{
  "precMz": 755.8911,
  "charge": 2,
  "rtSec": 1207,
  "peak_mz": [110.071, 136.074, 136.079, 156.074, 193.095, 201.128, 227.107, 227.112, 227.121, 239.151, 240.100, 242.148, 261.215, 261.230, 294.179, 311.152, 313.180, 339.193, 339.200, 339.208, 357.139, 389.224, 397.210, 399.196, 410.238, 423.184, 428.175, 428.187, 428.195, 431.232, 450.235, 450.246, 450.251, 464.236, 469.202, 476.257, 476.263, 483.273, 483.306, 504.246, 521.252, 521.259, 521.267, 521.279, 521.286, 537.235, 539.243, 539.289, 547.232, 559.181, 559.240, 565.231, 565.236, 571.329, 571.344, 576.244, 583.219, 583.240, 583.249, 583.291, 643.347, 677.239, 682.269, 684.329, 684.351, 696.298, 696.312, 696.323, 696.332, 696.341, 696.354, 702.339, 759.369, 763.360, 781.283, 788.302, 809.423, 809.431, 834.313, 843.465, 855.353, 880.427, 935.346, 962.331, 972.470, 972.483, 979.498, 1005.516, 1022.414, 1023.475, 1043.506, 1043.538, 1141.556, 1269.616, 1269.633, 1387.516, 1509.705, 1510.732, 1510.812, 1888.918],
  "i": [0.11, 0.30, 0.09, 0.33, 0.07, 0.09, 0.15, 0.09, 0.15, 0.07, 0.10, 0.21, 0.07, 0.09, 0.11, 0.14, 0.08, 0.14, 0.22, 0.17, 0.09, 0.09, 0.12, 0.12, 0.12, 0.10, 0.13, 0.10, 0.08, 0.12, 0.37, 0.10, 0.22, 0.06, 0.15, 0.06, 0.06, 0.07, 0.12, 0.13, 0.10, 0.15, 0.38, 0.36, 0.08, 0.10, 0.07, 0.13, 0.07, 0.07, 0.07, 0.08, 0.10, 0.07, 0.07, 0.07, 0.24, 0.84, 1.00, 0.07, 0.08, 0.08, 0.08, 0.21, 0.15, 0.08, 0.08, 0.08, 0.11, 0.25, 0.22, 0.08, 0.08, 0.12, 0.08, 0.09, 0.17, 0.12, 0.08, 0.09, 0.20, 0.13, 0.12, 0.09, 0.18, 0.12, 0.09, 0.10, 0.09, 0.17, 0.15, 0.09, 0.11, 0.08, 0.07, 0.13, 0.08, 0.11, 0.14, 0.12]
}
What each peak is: {"156.074": "y1", "227.112": "y2", "583.249": "y6", "696.332": "y7", "809.423": "y8", "972.483": "y9", "1043.506": "y10", "227.107": "b2", "539.289": "b5", "702.339": "b6", "565.236": "y6-H2O", "450.235": "b4-H2O", "521.267": "b5-H2O", "684.329": "b6-H2O", "339.200": "PIQ internal", "357.139": "PSGD internal", "410.238": "PIQA internal", "428.175": "PSGDA internal", "476.257": "IQAY internal", "110.071": "imm. H", "136.074": "imm. Y"}
Best hit: EPIQAYIIPSGDAH [0.99]
Molecular formula: C68H103N17O22
Explained intensity: 32%
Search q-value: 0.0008
Observed mass: 1509.768 Da

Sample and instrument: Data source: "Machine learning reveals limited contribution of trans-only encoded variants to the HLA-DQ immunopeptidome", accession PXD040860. Biological source: Homo sapiens. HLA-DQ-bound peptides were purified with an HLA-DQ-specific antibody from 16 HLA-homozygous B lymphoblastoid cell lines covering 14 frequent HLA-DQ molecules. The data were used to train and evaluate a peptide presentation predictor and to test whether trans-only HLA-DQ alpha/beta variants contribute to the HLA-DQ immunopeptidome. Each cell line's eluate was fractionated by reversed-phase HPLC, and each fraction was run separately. Digestion enzyme: none used. Run on TripleTOF 5600.